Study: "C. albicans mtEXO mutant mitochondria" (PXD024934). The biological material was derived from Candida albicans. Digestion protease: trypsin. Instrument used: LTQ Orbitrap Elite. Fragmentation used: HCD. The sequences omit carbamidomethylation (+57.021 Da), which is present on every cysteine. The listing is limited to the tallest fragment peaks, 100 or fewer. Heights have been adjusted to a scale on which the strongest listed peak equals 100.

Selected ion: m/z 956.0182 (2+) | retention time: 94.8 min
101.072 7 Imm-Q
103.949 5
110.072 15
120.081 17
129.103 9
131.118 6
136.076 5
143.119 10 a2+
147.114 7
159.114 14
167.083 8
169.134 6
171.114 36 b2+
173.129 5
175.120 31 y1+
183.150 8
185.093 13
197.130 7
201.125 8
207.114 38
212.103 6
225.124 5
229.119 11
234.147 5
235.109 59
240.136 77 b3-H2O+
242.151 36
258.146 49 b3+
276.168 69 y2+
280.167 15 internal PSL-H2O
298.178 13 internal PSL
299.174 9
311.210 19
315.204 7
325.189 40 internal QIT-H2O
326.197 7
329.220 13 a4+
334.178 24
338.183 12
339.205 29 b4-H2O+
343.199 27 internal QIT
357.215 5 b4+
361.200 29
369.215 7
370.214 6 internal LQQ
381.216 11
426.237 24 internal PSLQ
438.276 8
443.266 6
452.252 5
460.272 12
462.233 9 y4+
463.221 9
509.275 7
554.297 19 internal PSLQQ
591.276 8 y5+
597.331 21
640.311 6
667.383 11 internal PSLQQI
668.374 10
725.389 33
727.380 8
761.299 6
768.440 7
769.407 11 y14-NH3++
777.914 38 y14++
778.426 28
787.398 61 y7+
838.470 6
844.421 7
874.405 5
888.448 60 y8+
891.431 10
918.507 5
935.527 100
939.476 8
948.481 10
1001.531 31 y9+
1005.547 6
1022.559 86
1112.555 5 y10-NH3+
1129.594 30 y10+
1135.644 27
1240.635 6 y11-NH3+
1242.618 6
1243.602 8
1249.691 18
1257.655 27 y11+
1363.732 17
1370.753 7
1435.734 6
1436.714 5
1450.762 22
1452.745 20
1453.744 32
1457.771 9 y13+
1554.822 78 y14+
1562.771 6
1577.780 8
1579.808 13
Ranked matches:
  VASVPSLQQITPVEADTR - 99%
Cleavages seen: 13 of 17
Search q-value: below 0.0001
Species: Candida albicans
Order not fixed by the main ion series: V1-A2, S6-L7, P12-V13, A15-D16
Probable second peptide in the scan: SFVESNNLSPIGAHVWR (2+), giving b2+ 235.109, b3+ 334.178, y2+ 361.200, y3+ 460.272, b4+ 463.221, y4+ 597.331, y6+ 725.389, y7+ 838.470, b8+ 891.431, y8+ 935.527, y9+ 1022.559, y10+ 1135.644, y11+ 1249.691, y12+ 1363.732, y13+ 1450.762, y14+ 1579.808